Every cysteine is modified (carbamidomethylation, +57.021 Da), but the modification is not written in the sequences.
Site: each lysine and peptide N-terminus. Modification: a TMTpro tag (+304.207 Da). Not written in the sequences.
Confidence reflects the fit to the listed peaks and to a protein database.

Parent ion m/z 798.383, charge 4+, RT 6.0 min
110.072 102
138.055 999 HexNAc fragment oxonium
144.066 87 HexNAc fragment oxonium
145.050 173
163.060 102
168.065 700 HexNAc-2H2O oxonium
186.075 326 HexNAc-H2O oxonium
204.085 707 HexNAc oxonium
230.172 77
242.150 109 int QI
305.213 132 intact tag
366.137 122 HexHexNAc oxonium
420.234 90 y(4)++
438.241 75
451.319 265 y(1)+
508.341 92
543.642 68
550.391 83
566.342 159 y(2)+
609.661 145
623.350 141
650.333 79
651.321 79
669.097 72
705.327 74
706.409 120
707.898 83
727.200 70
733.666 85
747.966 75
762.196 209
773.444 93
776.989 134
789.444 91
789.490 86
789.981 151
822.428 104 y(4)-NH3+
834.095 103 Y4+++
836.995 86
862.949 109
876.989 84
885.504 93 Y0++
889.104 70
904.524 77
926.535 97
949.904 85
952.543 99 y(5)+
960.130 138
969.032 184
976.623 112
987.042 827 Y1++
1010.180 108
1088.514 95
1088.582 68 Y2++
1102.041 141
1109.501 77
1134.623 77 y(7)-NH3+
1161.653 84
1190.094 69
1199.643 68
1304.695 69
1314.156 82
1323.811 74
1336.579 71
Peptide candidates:
#1 N[Glycan:HexNAc3Hex5]VTAQICIDK at M+1, 90%
Mods: an N-glycan of composition HexNAc3Hex5 on N1
Elemental formula: C118[13C]14H223N19[15N]4O63S
Monoisotopic mass: 3188.5025 Da
Matched intensity: 53%
Backbone bonds with an ion: 4 of 9
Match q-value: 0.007
Organism: Homo sapiens
Precursor neutral mass: 3189.503 Da (M+1 peak)
Order not shown by the fragments: N1-Q5, C7-I8

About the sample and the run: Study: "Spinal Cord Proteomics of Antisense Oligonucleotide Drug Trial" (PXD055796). Sample: Homo sapiens. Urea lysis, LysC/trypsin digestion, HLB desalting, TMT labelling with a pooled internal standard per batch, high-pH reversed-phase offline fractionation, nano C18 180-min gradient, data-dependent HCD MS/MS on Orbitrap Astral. The sample: run type: fraction series; material: spinal cord tissue; extract: high-pH reversed-phase peptide fraction; fraction: 87. The protein sample was treated with trypsin for digestion. Acquisition: HCD on Orbitrap Astral.